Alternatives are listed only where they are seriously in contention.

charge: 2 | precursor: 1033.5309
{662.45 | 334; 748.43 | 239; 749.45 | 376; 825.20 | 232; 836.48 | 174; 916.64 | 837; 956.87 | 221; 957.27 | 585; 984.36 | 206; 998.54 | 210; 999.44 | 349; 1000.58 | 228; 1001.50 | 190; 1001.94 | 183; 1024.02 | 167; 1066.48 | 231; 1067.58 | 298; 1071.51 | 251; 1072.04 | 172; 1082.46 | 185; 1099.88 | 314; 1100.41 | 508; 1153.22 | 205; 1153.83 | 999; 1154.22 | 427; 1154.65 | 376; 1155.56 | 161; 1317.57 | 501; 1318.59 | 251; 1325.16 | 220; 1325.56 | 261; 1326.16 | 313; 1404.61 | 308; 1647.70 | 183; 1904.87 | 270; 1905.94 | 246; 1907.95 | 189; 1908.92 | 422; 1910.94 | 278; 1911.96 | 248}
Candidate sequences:
#1 [TMTpro]-YVC[Carbamidomethyl]QEGFESPGGK[TMTpro] | probable
Modifications: a TMTpro tag on the N-terminus, carbamidomethylation on C3 and a TMTpro tag on K13
Molecular formula: C79[13C]14H142N18[15N]4O28S
Calculated mass: 2065.0436 Da
Mass error: +1.8 ppm
Explained intensity: 18%
Observed mass: 2065.047 Da
Order not shown by the fragments: Y1-E5, G6-E8, P10-K13
What each peak is: 662.45: y4+, 749.45: y5+, 1082.46: y8+, 984.36: b5+, 1317.57: b8+, 1404.61: b9+, 1318.59: b8+ isotope

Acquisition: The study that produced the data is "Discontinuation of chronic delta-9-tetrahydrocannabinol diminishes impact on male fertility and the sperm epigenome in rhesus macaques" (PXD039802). The sample originates from Macaca mulatta. Sample conditions: run type: fraction series; material: seminal fluid; mixed conditions: pre-THC, moderate THC, heavy THC and post-discontinuation samples plus pooled reference. The proteins had been digested by trypsin. The instrument was Orbitrap Fusion. Fragment m/z values are accurate only to about 0.5.